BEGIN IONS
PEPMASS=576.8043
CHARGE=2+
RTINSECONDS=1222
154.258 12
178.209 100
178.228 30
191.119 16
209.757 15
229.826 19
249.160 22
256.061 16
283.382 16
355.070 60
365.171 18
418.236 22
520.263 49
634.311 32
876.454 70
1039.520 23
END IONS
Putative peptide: IYK(+114.04)TDRDK, probability 99%
Modifications: a diglycine remnant of ubiquitin on K3
Mass error: +0.5 ppm
Source protein: Ubiquitin-conjugating enzyme E2 D3 (UBE2D3, P61077)
Protein positions: 126-133
Measured neutral mass: 1151.594 Da
Marked peaks: {"876.454": "y6", "520.263": "y7²⁺", "634.311": "y5", "1039.520": "y7", "418.236": "y3", "249.160": "a2"}

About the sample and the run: The sample under study is from Homo sapiens. Sample details: strain: HEK293T; material: cells; genotype: mysterin RING finger mutant (H4014N) overexpression; extract: K-ε-GG ubiquitin remnant peptide enrichment. The protease here was trypsin. MS2 spectra: HCD, acquired on Orbitrap Fusion Lumos.